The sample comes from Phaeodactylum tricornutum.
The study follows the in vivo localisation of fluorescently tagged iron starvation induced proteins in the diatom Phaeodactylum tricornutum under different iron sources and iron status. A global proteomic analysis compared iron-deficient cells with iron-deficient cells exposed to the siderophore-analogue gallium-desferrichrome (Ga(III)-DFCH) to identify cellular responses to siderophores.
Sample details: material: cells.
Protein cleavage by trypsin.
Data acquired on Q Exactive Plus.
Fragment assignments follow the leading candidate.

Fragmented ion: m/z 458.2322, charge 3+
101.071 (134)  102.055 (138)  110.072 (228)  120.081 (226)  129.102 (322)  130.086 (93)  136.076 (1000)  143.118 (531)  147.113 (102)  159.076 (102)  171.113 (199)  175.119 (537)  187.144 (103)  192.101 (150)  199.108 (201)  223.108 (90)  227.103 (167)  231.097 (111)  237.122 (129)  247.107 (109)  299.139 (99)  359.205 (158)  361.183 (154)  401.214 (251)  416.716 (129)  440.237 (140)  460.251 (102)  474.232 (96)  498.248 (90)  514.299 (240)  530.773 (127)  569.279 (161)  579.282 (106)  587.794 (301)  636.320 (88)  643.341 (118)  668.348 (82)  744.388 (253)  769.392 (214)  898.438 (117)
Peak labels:
| m/z | ion |
|---|---|
| 175.12 | y1 +R |
| 440.24 | y4 +GHA |
| 569.28 | y5 +E |
| 668.35 | y6 +V |
| 769.39 | y7 +T |
| 898.44 | y8 +E |
| 498.25 | y9^2 +P |
| 247.11 | b2-H2O |
| 237.12 | a2 |
| 102.06 | imm E |
| 110.07 | imm H |
| 136.08 | imm Y |
Suggested sequence: YTIPETVEGHAR, probability 99%
PTMs: none
Molecular formula: C60H93N17O20
Precursor error: -2.6 ppm
Explained intensity: 38%
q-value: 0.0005
Source protein: Uncharacterized protein (PHATRDRAFT_3730, B7G4C0)
Position in protein: 223-234
Taxon: Phaeodactylum tricornutum
Stretches of unproven order: Y1-I3, G9-A11